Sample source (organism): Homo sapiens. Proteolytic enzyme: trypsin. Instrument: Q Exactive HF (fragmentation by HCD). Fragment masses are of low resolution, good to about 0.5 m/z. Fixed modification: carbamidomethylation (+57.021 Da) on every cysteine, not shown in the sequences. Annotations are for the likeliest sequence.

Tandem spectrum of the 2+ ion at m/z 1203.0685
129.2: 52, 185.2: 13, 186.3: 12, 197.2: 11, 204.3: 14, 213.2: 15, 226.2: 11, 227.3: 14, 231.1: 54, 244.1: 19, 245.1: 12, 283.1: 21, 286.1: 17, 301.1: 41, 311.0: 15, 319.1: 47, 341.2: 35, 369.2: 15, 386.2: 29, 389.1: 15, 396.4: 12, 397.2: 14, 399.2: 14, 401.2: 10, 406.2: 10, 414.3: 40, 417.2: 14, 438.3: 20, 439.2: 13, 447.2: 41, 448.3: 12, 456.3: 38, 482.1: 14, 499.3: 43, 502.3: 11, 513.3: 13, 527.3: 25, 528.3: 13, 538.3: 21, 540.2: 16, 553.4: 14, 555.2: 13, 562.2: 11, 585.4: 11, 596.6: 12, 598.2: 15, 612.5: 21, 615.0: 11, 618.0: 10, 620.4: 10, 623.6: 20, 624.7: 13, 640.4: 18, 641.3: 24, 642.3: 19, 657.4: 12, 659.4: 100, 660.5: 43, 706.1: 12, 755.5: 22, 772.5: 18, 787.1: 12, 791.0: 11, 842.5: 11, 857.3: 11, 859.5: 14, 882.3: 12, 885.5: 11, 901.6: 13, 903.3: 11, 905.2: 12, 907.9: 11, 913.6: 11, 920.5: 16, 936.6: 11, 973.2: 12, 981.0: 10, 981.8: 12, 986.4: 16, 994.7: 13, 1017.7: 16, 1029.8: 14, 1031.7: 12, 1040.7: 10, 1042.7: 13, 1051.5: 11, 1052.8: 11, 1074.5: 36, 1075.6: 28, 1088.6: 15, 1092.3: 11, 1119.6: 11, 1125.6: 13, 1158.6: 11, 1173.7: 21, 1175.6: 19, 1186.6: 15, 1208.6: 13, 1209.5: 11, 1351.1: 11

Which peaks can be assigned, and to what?
659.4: y6, 129.2: y1-H2O, 319.1: y3, 499.3: a5, 660.5: y6 M+1, 447.2: y4, 301.1: b3, 414.3: b4, 386.2: a4, 527.3: b5, 641.3: y6-H2O, 755.5: b7, 612.5: a6, 283.1: b3-H2O, 772.5: y7, 640.4: b6, 397.2: b4-NH3, 204.3: y2, 859.5: y8, 448.3: y4 M+1, 562.2: y5, 1158.6: b10

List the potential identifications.
  KGDILLDENCCVESLPDKDGK (99%)

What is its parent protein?
Switch-associated protein 70 (SWAP70, Q9UH65), residues 251 to 271.

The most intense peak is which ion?
What appears at m/z 659.4 is y6, namely the last 6 residues (PDKDGK), charge 1+.